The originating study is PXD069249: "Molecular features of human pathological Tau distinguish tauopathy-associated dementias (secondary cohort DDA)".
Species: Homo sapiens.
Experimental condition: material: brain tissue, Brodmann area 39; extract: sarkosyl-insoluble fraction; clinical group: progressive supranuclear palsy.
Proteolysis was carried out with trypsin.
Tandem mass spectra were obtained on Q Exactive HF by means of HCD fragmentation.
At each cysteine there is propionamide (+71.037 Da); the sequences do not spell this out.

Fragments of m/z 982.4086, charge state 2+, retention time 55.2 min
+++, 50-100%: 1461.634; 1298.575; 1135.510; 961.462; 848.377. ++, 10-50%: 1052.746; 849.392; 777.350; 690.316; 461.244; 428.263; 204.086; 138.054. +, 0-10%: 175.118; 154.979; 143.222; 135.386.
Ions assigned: 175.118 y_1; 461.244 y_5; 690.316 y_7; 777.350 y_8; 848.377 y_9; 961.462 y_10; 1135.510 y_11; 1298.575 y_12; 1461.634 y_13
Match: DDSGQYYCIASNDAGSAR
Reliability: 99%
Next best: none close
Intensity explained: 79%; Bond coverage: 9 of 17; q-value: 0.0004; Source protein: Junctional adhesion molecule C (JAM3, Q9BX67); Species: Homo sapiens; Measured neutral mass: 1962.803 Da